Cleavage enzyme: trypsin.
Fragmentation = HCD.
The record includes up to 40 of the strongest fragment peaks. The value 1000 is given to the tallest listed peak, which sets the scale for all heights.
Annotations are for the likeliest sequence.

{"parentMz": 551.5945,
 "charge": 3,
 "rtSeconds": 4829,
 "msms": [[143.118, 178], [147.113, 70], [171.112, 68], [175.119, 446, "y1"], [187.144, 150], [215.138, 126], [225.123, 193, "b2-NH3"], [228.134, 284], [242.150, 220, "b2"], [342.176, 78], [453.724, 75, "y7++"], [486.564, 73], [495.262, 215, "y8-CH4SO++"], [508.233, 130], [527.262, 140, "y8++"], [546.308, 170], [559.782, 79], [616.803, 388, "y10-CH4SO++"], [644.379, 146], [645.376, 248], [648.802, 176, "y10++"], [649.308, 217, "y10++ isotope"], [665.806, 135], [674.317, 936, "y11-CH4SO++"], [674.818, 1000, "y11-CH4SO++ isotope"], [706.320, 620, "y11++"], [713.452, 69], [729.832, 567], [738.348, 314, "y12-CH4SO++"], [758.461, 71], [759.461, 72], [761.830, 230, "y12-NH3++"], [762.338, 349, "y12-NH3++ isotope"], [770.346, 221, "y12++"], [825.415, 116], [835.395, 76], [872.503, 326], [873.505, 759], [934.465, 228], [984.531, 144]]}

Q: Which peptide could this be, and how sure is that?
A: LQDNEFM(+15.99)EALRDR (prob. 0.99)

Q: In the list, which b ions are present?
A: b2.

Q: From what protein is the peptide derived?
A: AAA family ATPase (AZI87_07965, A0A161PFA4, Bdellovibrio bacteriovorus), residues 352 to 364 (other genes whose proteins hold it: 3).

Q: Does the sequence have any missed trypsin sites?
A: The missed-cleavage count is 1, with no cut after R11.

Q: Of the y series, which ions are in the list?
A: y1, y7, y8, y10, y11 and y12.